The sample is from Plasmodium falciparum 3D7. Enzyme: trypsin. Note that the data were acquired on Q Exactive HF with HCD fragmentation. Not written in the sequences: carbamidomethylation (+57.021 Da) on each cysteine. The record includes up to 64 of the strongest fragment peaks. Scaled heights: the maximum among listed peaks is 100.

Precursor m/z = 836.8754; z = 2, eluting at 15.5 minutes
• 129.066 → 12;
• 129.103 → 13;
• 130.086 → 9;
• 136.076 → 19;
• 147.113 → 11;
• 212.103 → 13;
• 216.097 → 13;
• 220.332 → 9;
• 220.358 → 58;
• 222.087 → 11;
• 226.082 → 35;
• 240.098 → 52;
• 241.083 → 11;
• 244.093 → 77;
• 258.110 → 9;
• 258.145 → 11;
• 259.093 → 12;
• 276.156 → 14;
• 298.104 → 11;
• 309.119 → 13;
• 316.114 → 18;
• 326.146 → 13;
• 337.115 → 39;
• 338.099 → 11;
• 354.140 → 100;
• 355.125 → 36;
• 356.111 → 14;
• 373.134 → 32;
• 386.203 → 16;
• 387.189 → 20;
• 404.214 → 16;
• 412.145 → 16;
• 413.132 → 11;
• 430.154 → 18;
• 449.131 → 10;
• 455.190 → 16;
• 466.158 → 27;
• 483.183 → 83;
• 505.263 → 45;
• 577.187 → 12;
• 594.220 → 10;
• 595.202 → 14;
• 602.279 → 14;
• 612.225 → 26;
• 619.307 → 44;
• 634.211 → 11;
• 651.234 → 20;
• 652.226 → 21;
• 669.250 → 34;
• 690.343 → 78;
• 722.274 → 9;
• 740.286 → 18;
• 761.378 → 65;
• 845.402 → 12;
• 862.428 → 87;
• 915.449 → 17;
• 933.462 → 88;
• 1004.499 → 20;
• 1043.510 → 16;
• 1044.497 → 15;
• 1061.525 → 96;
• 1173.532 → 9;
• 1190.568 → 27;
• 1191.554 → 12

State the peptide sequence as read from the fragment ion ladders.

Precursor (2+) at m/z 836.8754: neutral mass 1671.736 Da.

For the y series, read from the C-terminus and start from water plus a proton (19.018):
y1 147.113: +128.095 = K
y2 276.156: +129.043 = E
y3 404.214: +128.058 = Q
y4 505.263: +101.049 = T
y5 619.307: +114.044 = N
y6 690.343: +71.036 = A
y7 761.378: +71.035 = A
y8 862.428: +101.050 = T
y9 933.462: +71.034 = A
y10 1004.499: +71.037 = A
y11 1061.525: +57.026 = G
y12 1190.568: +129.043 = E
Remaining mass between the last y ion and MH+: 482.18 = an unresolved gap

b series, read from the N-terminus, beginning at a proton (1.007):
b? 240.098: +239.091 = an unresolved gap
b? 354.140: +114.042 = N
b? 483.183: +129.043 = E
b? 612.225: +129.042 = E
b? 669.250: +57.025 = G
b? 740.286: +71.036 = A

These steps get as far as <239.091>NEEGAATAANTQEK, leaving the gaps open.

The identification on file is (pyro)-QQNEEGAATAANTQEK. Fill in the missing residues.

239.091: (pyro)-QQ, 239.091 by calculation
The whole peptide comes to 1671.734 Da, against 1671.736 measured.

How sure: confident
Annotation:
129.066,internal-GA
129.103,y1-H2O
130.086,y1-NH3
147.113,y1
212.103,a2
216.097,internal-NT
222.087,b2-H2O
226.082,internal-NE-H2O
240.098,b2
241.083,internal-EE-H2O
244.093,internal-NE
258.110,internal-QE
258.145,y2-H2O
259.093,internal-EE
276.156,y2
298.104,internal-EEG-H2O
316.114,internal-EEG
326.146,a3
337.115,b3-NH3
354.140,b3
355.125,internal-NEE-H2O
373.134,internal-NEE
386.203,y3-H2O
387.189,y3-NH3
404.214,y3
430.154,internal-NEEG
455.190,a4
466.158,b4-NH3
483.183,b4
505.263,y4
594.220,b5-H2O
595.202,b5-NH3
602.279,y5-NH3
612.225,b5
619.307,y5
651.234,b6-H2O
652.226,b6-NH3
669.250,b6
690.343,y6
722.274,b7-H2O
740.286,b7
761.378,y7
845.402,y8-NH3
862.428,y8
915.449,y9-H2O
933.462,y9
1004.499,y10
1043.510,y11-H2O
1044.497,y11-NH3
1061.525,y11
1173.532,y12-NH3
1190.568,y12